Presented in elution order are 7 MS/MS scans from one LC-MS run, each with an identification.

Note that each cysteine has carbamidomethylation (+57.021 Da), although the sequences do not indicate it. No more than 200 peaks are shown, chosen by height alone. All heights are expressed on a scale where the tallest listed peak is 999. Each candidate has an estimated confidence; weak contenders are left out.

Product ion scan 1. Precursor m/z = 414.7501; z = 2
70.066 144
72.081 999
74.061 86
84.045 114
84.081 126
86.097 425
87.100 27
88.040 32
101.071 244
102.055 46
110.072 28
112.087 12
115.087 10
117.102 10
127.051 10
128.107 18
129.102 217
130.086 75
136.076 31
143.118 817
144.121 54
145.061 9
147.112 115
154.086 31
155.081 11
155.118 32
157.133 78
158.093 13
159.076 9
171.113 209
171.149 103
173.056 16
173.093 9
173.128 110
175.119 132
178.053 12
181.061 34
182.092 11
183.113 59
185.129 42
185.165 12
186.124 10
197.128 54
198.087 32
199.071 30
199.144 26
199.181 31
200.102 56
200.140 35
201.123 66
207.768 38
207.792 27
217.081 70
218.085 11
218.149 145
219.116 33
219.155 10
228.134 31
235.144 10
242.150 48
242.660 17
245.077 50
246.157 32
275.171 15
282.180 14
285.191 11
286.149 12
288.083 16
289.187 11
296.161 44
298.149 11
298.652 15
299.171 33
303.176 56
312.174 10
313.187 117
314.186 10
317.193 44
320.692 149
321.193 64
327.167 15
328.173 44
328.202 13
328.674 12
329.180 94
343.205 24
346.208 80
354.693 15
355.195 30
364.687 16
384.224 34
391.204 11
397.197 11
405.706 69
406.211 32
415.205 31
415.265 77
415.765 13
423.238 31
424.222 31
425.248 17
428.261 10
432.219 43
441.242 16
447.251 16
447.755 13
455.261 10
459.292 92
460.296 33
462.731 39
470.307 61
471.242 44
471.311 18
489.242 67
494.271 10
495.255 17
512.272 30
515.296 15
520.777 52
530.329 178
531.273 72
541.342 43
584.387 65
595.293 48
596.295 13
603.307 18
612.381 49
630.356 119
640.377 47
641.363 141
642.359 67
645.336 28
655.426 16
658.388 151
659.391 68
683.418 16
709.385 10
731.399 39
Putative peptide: AVQALQAK
Estimated probability: 99%
Runners-up: none found
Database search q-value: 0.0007; Protein's organism: Amycolatopsis mediterranei
Annotated peaks:
- y1 +K, 147.11
- y2 +A, 218.15
- y3 +Q, 346.21
- y4 +L, 459.29
- y5 +A, 530.33
- y6 +Q, 658.39
- b2 +AV, 171.11
- b3 +Q, 299.17
- y1-H2O, 129.10
- y1-NH3, 130.09
- y2-H2O, 200.14
- y2-NH3, 201.12
- y3-NH3, 329.18
- y6-NH3, 641.36
- a2, 143.12
- int. AL-CO, 157.13
- int. AL, 185.13
- int. QA, 200.10
- int. VQ, 228.13
- int. LQ, 242.15
- int. QAL, 313.19
- int. ALQA, 384.22
- int. QALQ, 441.24
- immonium V, 72.08
- immonium Q-NH3, 84.05
- immonium K-NH3, 84.08
- immonium L/I, 86.10
- immonium Q, 101.07
- immonium L/I+i, 87.10
- a2+i, 144.12
- y2+i, 219.16
- y4+i, 460.30
- y6+i, 659.39

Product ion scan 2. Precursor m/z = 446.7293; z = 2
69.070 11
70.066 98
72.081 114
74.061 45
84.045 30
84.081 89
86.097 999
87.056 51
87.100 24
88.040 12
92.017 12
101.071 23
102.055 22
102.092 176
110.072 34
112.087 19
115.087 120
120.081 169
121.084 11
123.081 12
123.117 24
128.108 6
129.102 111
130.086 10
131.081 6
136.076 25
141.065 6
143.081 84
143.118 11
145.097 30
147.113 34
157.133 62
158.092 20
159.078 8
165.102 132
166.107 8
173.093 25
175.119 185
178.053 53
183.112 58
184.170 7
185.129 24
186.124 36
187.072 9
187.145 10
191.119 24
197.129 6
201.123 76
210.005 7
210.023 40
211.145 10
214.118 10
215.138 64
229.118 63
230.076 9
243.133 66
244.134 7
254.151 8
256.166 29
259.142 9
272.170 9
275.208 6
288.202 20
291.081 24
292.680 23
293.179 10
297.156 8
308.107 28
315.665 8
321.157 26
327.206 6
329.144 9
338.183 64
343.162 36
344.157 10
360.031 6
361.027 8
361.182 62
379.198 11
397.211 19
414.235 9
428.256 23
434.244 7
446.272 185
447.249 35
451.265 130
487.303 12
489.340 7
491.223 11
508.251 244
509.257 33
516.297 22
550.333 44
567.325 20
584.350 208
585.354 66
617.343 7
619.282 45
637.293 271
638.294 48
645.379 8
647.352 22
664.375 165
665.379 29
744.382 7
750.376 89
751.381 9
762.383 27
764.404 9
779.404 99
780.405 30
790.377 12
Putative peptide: AAIEFGER
Estimated probability: 99%
Runners-up: none found
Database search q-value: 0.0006; Protein's organism: Amycolatopsis mediterranei
Annotated peaks:
- y1 +R, 175.12
- y3 +GE, 361.18
- y4 +F, 508.25
- y5 +E, 637.29
- y6 +I, 750.38
- b2 +AA, 143.08
- b3 +I, 256.17
- y1-NH3, 158.09
- y3-NH3, 344.16
- y4-NH3, 491.22
- y5-H2O, 619.28
- a2, 115.09
- int. AI-CO, 157.13
- int. GE-CO, 159.08
- int. AI, 185.13
- int. GE, 187.07
- int. IE-CO, 215.14
- int. IE, 243.13
- immonium E-H2O, 84.05
- immonium L/I, 86.10
- immonium E, 102.06
- immonium R-NH3, 112.09
- immonium F, 120.08
- immonium L/I+i, 87.10
- immonium F+i, 121.08
- y4+i, 509.26
- y5+i, 638.29
- y6+i, 751.38
Another precursor seems to contribute: LDNVIYR [z=2] - b2 229.12, y2 338.18, b3 343.16, y3 451.27, y4 550.33, y5 664.38, y6 779.40

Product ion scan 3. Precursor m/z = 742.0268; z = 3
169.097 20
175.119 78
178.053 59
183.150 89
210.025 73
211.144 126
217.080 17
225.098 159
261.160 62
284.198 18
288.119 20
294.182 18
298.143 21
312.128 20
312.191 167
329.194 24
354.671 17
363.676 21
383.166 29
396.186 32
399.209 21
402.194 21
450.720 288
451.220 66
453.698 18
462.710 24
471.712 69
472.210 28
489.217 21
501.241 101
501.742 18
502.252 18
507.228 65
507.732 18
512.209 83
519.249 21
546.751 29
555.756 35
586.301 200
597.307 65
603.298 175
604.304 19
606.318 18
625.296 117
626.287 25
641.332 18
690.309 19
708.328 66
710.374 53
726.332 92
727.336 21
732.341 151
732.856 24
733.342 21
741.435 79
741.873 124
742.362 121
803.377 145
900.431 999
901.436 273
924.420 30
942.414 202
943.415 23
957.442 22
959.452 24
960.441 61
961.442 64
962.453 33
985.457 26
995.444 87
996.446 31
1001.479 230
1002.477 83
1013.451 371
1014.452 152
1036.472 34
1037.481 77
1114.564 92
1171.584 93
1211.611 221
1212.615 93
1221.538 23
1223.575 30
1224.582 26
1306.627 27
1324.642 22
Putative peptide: SHSAELTTDAPLTPAEGFSHR
Estimated probability: 99%
Runners-up: none found
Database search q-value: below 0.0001; Protein's organism: Amycolatopsis mediterranei
Annotated peaks:
- y1 +R, 175.12
- y3 +SH, 399.21
- y5 +GF, 603.30
- y6 +E, 732.34
- y7 +A, 803.38
- y7²⁺, 402.19
- y8 +P, 900.43
- y8²⁺, 450.72
- y9 +T, 1001.48
- y9²⁺, 501.24
- y10 +L, 1114.56
- y11 +P, 1211.61
- y11²⁺, 606.32
- b2 +SH, 225.10
- b3 +S, 312.13
- b4 +A, 383.17
- b5 +E, 512.21
- b6 +L, 625.30
- b7 +T, 726.33
- b7²⁺, 363.68
- b9 +TD, 942.41
- b9²⁺, 471.71
- b10 +A, 1013.45
- b10²⁺, 507.23
- b11²⁺ +P, 555.76
- b12 +L, 1223.58
- b13 +T, 1324.64
- y11-H2O²⁺, 597.31
- b7-H2O, 708.33
- b7-H2O²⁺, 354.67
- b9-H2O²⁺, 462.71
- b10-H2O, 995.44
- b11-H2O²⁺, 546.75
- b13-H2O, 1306.63
- a10, 985.46
- int. AP, 169.10
- int. PL-CO, 183.15
- int. PL, 211.14
- int. TD, 217.08
- int. SAE, 288.12
- int. PLT-H2O, 294.18
- int. PLT, 312.19
- y8²⁺+i, 451.22
- b9²⁺+i, 472.21
- y9²⁺+i, 501.74
- b10²⁺+i, 507.73
- y5+i, 604.30
- b7+i, 727.34
- y6+i, 733.34
- y8+i, 901.44
- b9+i, 943.42
- b10-H2O+i, 996.45
- y9+i, 1002.48
- b10+i, 1014.45
- y11+i, 1212.62
- b12+i, 1224.58

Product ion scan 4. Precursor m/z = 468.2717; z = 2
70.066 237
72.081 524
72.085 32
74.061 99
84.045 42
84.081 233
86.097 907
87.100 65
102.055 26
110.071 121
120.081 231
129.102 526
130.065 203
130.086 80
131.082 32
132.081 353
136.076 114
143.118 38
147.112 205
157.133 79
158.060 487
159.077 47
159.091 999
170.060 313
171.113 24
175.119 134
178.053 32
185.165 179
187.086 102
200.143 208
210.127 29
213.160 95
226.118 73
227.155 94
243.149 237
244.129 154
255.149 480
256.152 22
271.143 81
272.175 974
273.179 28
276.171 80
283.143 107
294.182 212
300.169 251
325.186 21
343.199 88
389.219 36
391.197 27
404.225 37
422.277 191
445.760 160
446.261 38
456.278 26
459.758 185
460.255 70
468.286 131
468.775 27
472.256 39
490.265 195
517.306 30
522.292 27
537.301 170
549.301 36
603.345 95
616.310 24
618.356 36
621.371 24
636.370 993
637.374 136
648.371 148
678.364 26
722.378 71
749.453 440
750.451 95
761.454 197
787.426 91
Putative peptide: WLVDKFK
Estimated probability: 99%
Runners-up: none found
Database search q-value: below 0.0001; Protein's organism: Amycolatopsis mediterranei
Annotated peaks:
- y1 +K, 147.11
- y2 +F, 294.18
- y3 +K, 422.28
- y4 +D, 537.30
- y5 +V, 636.37
- y6 +L, 749.45
- b2 +WL, 300.17
- y1-H2O, 129.10
- y1-NH3, 130.09
- y2-H2O, 276.17
- y5-H2O, 618.36
- a2, 272.18
- p-NH3²⁺, 459.76
- int. LV-CO, 185.17
- int. LV, 213.16
- int. DK, 244.13
- int. VDK, 343.20
- int. DKF, 391.20
- int. LVDK, 456.28
- int. VDKF, 490.27
- immonium V, 72.08
- immonium K-NH3, 84.08
- immonium L/I, 86.10
- immonium F, 120.08
- immonium W, 159.09
- immonium L/I+i, 87.10
- a2+i, 273.18
- y5+i, 637.37
- y6+i, 750.45

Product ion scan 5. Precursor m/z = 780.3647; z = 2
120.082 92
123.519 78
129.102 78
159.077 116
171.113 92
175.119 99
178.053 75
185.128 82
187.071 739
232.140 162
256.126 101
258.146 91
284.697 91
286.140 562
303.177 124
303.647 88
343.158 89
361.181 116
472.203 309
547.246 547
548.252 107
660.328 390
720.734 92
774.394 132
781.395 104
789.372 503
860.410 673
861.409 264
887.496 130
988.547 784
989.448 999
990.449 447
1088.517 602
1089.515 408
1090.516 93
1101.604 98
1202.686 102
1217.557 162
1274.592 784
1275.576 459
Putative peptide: DAVGEVEAELGEEGR
Estimated probability: 99%
Runners-up: none found
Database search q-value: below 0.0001; Protein's organism: Amycolatopsis mediterranei
Annotated peaks:
- y1 +R, 175.12
- y2 +G, 232.14
- y3 +E, 361.18
- y5 +GE, 547.25
- y6 +L, 660.33
- y7 +E, 789.37
- y8 +A, 860.41
- y9 +E, 989.45
- y10 +V, 1088.52
- y11 +E, 1217.56
- y12 +G, 1274.59
- b2 +DA, 187.07
- b3 +V, 286.14
- b4 +G, 343.16
- b5 +E, 472.20
- a2, 159.08
- a3, 258.15
- int. AV, 171.11
- y5+i, 548.25
- y8+i, 861.41
- y9+i, 990.45
- y10+i, 1089.52
- y10+2i, 1090.52

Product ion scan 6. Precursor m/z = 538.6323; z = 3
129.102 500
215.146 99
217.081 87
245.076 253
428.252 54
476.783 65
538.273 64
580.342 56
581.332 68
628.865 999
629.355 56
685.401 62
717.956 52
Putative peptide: DEIPWILRPAFTR
Estimated probability: 90%
Runners-up: none found
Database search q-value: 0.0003; Protein's organism: Amycolatopsis mediterranei
Annotated peaks:
- y9²⁺, 580.34
- y10²⁺ +P, 628.87
- y11²⁺ +I, 685.40
- b2 +DE, 245.08
- a2, 217.08

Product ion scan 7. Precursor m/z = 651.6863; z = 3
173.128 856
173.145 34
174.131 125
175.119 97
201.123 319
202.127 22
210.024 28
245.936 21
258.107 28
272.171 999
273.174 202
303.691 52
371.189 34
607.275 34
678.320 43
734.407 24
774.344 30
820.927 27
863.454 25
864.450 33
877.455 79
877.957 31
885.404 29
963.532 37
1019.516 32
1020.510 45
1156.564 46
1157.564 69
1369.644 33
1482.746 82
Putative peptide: TVLDAALLHEVIAGYDPR
Estimated probability: 90%
Runners-up: none found
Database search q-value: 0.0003; Protein's organism: Amycolatopsis mediterranei
Annotated peaks:
- y1 +R, 175.12
- y2 +P, 272.17
- y5 +GYD, 607.28
- y6 +A, 678.32
- y9 +EVI, 1019.52
- y10 +H, 1156.56
- b2 +TV, 201.12
- a2, 173.13
- int. DAA, 258.11
- int. LDAA, 371.19
- a2+i, 174.13
- b2+i, 202.13
- y2+i, 273.17

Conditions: The biological source of the sample is Amycolatopsis mediterranei S699. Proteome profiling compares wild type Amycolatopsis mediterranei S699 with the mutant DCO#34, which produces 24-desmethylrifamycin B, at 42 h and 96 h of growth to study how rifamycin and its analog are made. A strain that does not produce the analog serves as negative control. Sample conditions: material: cells. Digestion was done with trypsin. Which instrument? Q Exactive.